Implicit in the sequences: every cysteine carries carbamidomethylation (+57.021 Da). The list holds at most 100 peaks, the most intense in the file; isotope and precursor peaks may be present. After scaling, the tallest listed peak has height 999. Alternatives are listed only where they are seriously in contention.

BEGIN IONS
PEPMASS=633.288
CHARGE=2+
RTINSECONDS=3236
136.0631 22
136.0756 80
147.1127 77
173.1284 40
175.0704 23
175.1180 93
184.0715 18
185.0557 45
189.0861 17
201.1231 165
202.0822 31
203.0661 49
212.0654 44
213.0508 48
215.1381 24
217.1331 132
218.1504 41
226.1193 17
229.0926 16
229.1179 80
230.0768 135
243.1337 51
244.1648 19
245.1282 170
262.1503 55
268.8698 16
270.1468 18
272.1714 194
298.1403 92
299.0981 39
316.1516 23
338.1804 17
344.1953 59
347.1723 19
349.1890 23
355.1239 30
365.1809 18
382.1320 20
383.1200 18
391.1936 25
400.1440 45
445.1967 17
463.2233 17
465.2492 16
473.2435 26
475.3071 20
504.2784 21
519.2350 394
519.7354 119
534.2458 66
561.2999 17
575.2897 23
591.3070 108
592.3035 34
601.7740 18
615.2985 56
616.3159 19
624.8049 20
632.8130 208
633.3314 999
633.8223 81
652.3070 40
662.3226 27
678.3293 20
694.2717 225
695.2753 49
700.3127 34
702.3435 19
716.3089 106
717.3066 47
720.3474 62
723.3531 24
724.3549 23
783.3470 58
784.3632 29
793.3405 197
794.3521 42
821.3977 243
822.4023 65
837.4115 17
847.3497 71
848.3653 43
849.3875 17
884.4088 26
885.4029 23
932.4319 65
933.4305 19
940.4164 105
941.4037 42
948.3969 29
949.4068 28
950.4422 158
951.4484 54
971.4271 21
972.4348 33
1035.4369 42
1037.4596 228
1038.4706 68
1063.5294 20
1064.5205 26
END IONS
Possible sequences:
1. DSLETESLESR: highly likely, 90%
Mods: none
Explained intensity: 21%
Bonds covered: 9 of 10
Source protein: Ribonuclease P protein subunit p38 (Rpp38, G3GVS1)
Protein positions: 211-221
Organism: Cricetulus griseus
Residues the ladder does not order: D1-S2
Fragment assignments:
a2 175.07
y1 175.12
b2-H2O 185.06
b2 203.07
y2-NH3 245.13
y2 262.15
b3-H2O 298.14
b3 316.15
y3 391.19
b4 445.20
y4 504.28
y5 591.31
y6-H2O 702.34
y6 720.35
y7 821.40
y7 isotope 822.40
y8-H2O 932.43
y8-H2O isotope 933.43
y8 950.44
y8 isotope 951.45
y9 1063.53

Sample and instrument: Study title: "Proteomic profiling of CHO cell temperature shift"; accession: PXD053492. The sample analysed here came from Cricetulus griseus. Proteins were subjected to digestion with trypsin. Mass spectrometer: Orbitrap Eclipse. Fragmentation method: HCD.